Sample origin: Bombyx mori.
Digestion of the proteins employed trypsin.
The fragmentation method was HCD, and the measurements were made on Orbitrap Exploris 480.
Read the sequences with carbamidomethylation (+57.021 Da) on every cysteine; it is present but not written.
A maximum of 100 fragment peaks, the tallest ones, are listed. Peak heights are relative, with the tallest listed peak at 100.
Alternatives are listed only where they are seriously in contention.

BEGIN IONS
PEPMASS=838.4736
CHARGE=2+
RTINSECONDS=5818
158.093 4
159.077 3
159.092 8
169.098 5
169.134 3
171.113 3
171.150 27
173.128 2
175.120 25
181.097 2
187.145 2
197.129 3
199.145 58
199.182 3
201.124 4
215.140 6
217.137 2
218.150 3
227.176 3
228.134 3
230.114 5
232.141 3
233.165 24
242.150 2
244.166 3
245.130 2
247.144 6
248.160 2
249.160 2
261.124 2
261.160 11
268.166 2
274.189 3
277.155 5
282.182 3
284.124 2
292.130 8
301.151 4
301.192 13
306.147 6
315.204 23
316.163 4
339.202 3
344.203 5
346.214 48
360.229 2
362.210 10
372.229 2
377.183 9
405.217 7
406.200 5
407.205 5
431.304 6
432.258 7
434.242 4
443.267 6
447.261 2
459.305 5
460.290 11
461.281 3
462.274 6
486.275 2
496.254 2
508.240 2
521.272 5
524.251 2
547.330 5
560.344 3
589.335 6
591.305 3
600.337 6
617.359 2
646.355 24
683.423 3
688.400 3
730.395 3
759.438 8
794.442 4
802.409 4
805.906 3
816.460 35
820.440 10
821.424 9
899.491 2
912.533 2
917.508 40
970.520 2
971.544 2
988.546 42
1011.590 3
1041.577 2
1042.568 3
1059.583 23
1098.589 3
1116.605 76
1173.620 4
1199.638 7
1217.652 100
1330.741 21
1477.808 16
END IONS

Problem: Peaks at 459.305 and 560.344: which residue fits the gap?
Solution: They sit 101.039 apart, and that matches threonine (T) (residue mass 101.048).

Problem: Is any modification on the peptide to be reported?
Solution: The answer is no.

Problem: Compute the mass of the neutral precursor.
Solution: 1674.933 Da, the result of (m/z minus 1.00728) times 2.

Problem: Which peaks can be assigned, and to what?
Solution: y(1) at 175.120; y(2) at 274.189; y(4) at 460.290; y(5) at 589.335; y(6) at 646.355; y(8) at 816.460; y(10) at 988.546; y(11) at 1059.583; y(12) at 1116.605; y(13) at 1217.652; y(14) at 1330.741; y(15) at 1477.808; b(2) at 199.145; b(3) at 346.214; b(4) at 459.305; b(5) at 560.344; b(7) at 688.400; b(8) at 759.438; b(10) at 917.508; y(1)-NH3 at 158.093; y(4)-NH3 at 443.267; y(11)-H2O at 1041.577; y(11)-NH3 at 1042.568; y(12)-H2O at 1098.589; y(13)-H2O at 1199.638; y(15)-H2O(2+) at 730.395; b(10)-H2O at 899.491; a(2) at 171.150; a(4) at 431.304; internal-TG at 159.077; internal-GI at 171.113; internal-IT-CO at 187.145; internal-IT-H2O at 197.129; internal-IT at 215.140; internal-GIG at 228.134; internal-TGA at 230.114; internal-FI-CO at 233.165; internal-VF at 247.144; internal-FI at 261.160; internal-TGAA at 301.151; internal-VFI at 360.229; internal-FIT at 362.210; internal-VFIT at 461.281

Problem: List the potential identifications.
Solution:
- VVFITGAATGIGESVVR	99%